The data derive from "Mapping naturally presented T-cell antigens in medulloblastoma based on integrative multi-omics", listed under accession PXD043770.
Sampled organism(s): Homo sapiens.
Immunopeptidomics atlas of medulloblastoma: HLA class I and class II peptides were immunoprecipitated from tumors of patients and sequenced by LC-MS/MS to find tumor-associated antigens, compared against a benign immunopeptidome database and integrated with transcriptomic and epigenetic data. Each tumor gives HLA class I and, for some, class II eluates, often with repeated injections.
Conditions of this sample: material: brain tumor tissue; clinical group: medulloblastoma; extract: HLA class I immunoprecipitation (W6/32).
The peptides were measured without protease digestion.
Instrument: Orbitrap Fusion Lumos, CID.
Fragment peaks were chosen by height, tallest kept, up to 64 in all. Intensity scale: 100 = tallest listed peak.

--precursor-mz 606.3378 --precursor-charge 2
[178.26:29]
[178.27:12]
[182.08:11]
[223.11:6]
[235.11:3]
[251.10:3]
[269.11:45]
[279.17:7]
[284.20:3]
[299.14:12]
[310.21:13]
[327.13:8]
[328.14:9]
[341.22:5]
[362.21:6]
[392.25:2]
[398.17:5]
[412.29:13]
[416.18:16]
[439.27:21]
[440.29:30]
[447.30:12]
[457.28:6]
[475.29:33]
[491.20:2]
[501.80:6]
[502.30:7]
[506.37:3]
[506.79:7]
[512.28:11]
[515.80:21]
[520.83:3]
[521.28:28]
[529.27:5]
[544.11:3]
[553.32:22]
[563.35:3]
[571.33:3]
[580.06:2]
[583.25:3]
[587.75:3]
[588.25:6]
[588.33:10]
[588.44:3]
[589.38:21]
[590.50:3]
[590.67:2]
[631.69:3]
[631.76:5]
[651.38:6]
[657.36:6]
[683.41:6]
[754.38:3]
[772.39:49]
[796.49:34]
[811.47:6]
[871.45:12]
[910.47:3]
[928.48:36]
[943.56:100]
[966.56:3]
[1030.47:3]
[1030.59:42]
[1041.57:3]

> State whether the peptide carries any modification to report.
Nope.

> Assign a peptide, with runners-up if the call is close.
GLLGVDKLFSY
Confidence in the match: confident

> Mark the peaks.
182.08 y1+, 235.11 int. FS, 251.10 y2-H2O+, 269.11 y2+, 284.20 b3+, 341.22 b4+, 398.17 y3-H2O+, 412.29 a5+, 416.18 y3+, 440.29 b5+, 506.79 b10-H2O++, 512.28 y9-H2O++, 515.80 b10++, 521.28 y9++, 529.27 y4+, 657.36 y5+, 683.41 b7+, 754.38 y6-H2O+, 772.39 y6+, 796.49 b8+, 871.45 y7+, 910.47 y8-H2O+, 928.48 y8+, 943.56 b9+, 1030.59 b10+, 1041.57 y9+